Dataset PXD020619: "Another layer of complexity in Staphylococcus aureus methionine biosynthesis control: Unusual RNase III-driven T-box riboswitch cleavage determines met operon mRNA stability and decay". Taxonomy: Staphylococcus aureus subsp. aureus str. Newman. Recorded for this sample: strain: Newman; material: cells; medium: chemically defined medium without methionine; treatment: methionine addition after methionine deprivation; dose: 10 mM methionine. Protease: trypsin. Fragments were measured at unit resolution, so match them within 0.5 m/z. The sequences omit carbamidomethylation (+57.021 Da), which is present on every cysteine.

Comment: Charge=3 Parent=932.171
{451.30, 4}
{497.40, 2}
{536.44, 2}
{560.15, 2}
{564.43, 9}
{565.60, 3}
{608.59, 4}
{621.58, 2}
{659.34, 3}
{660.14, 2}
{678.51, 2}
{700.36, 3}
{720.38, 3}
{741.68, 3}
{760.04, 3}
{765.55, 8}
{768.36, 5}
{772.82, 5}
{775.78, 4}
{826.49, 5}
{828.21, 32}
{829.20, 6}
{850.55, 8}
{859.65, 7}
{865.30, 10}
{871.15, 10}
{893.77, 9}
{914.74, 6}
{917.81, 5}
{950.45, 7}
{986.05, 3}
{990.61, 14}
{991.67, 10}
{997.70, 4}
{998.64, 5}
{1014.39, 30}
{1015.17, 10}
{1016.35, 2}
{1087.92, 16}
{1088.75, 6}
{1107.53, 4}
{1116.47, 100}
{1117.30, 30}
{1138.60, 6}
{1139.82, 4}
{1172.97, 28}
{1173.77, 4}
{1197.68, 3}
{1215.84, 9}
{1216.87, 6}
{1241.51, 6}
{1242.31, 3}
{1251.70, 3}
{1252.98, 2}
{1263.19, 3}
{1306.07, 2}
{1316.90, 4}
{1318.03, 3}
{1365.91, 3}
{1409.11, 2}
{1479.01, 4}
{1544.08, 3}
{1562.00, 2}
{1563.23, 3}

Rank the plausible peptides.
ALEHLGFGALELGGITPKPQPGNPQPR
Certainty: very strong

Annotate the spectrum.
{"b4": 451.30, "y4": 497.40, "b5": 564.43, "b5 M+1": 565.60, "y11^2+": 608.59, "b6": 621.58, "y7": 765.55, "b7": 768.36, "y15^2+": 772.82, "y24^3+": 828.21, "y25^3+": 871.15, "y17^2+ or y8": 893.77, "y9": 990.61, "y20^2+": 1014.39, "y21^2+": 1087.92, "y22^2+": 1116.47, "b11": 1138.60, "y23^2+": 1172.97, "y11": 1215.84, "y11 M+1": 1216.87, "y24^2+": 1241.51, "b12": 1251.70, "y25^2+": 1306.07, "y12": 1316.90, "y12 M+1": 1318.03, "b14": 1365.91, "b15": 1479.01, "y15": 1544.08, "b16-H2O": 1562.00}

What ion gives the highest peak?
m/z 1116.47 is assigned as y22^2+, that is, the last 22 residues (GFGALELGGITPKPQPGNPQPR), charge 2+.